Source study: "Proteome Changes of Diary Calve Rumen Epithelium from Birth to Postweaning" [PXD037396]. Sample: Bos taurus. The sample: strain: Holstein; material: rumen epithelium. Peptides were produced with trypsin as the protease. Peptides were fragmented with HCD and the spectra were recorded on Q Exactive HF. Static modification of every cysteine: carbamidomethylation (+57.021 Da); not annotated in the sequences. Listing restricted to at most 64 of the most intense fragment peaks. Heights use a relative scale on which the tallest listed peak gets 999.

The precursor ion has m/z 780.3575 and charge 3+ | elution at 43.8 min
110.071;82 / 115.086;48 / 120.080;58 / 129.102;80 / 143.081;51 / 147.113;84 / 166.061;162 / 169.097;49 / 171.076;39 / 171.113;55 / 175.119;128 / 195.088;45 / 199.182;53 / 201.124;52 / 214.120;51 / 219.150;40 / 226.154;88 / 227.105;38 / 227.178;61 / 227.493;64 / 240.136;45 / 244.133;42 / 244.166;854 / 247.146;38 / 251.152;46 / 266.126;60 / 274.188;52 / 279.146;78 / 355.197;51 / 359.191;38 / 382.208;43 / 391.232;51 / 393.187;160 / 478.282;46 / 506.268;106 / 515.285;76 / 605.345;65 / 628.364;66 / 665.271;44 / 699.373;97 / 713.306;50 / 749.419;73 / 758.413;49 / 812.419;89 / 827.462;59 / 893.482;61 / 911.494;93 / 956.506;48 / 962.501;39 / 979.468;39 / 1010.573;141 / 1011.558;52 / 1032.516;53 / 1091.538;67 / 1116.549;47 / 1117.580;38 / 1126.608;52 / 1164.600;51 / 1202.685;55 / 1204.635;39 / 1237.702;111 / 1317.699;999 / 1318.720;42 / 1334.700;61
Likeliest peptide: AAAPAPEEELDECEQALAAEPK
ID confidence: 99%
Modifications: only the fixed ones; Calculated mass: 2338.0635 Da; Mass error: -5.5 ppm; Intensity explained: 30%; Bonds covered: 11 of 21; Stretches of unproven order: P4-A5, P6-L10, D11-E12, Q15-A16, A18-E20
Ion assignments: {"244.166": "y(2)", "226.154": "y(2)-H2O", "147.113": "y(1)", "129.102": "y(1)-H2O", "515.285": "y(5)", "628.364": "y(6)", "827.462": "y(8)", "355.197": "y(3)-H2O", "143.081": "b(2)", "214.120": "b(3)", "956.506": "y(9)", "115.086": "a(2)", "1116.549": "y(10)", "240.136": "internal AAP", "382.208": "b(5)", "979.468": "b(10)"}